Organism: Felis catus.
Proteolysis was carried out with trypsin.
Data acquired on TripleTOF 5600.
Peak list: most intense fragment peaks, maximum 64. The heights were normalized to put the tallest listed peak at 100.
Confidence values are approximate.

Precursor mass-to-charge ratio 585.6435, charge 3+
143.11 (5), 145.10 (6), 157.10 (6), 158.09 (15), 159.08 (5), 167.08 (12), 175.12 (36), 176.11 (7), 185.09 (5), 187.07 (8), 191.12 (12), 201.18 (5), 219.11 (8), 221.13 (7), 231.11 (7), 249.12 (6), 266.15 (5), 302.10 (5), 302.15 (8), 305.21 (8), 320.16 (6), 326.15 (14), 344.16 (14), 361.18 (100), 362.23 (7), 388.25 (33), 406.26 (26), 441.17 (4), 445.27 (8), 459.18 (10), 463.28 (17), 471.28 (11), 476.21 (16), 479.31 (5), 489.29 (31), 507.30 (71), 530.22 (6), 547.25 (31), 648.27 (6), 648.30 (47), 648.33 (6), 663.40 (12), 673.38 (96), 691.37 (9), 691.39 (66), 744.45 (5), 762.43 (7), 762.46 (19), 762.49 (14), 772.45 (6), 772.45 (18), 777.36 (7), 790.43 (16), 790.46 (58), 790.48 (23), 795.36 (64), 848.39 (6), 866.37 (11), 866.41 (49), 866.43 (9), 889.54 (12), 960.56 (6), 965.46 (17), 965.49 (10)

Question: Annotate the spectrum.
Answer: y1+ +R = 175.12 | y3+ +GE = 361.18 | y4+ +D = 476.21 | y5+ +A = 547.25 | y6+ +T = 648.30 | y7+ +F = 795.36 | y8+ +A = 866.41 | y9+ +V = 965.46 | b1+ +(+304.21)-T = 406.26 | b2+ +T = 507.30 | b4+ +PS = 691.39 | b5+ +V = 790.46 | b6+ +V = 889.54 | b7+ +A = 960.56 | y1-NH3+ = 158.09 | y3-NH3+ = 344.16 | y4-NH3+ = 459.18 | y5-NH3+ = 530.22 | y7-H2O+ = 777.36 | y8-H2O+ = 848.39 | b2-H2O+ = 489.29 | b4-H2O+ = 673.38 | b5-H2O+ = 772.45 | a2+ = 479.31 | a4+ = 663.40 | int(PS-CO) = 157.10 | int(AD-CO) = 159.08 | int(PS-H2O) = 167.08 | int(PS) = 185.09 | int(AD) = 187.07 | int(AF-CO) = 191.12 | int(AF) = 219.11 | int(FT-CO) = 221.13 | int(FT-H2O) = 231.11 | int(FT) = 249.12 | int(DGE) = 302.10 | int(AFT-H2O) = 302.15 | int(AFT) = 320.16

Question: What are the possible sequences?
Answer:
* (+304.21)-TTPSVVAFTADGER (almost certain, 99%)

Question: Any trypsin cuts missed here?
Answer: Count: 0.

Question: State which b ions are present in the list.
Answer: b1, b2, b4, b5, b6 and b7.

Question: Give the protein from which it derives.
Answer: Stress-70 protein, mitochondrial (HSPA9, A0ABI7Z9Y6), residues 86 to 99.

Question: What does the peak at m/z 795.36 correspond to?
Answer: m/z 795.36 is due to y7+, that is, the last 7 residues (FTADGER), charge 1+.